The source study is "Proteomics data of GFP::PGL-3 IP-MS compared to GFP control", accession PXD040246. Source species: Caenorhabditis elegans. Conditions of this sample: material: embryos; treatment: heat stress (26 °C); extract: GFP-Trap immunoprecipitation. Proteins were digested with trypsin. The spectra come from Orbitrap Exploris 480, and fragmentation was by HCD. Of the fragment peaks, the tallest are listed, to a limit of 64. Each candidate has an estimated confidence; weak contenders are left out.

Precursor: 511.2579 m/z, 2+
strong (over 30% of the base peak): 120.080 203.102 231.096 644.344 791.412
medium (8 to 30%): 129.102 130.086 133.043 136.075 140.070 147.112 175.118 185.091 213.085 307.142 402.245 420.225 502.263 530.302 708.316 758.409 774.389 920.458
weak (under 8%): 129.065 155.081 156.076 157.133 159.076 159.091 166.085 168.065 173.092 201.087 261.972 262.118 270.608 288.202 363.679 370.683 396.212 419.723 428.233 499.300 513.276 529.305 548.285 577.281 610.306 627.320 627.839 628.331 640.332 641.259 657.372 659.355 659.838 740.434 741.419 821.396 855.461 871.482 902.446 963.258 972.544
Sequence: TEFNQNLR
Estimated confidence: very strong, 99%
Calculated mass: 1020.4989 Da | Error: +2.3 ppm | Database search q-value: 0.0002 | Protein: Uncharacterized protein (C50E3.12, Q22935) | Position in protein: 228-235 | Taxon: Caenorhabditis elegans | Order not fixed by the main ion series: none
Fragment ions: immonium F 120.080 | y(1) 175.118 | a(2) 203.102 | b(2)-H2O 213.085 | b(2) 231.096 | int FN 262.118 | y(2) 288.202 | y(6)++ 396.212 | y(3) 402.245 | y(4)-NH3 513.276 | y(4) 530.302 | y(5)-NH3 627.320 | y(5) 644.344 | y(6)-NH3 774.389 | y(6) 791.412 | y(7)-H2O 902.446 | y(7) 920.458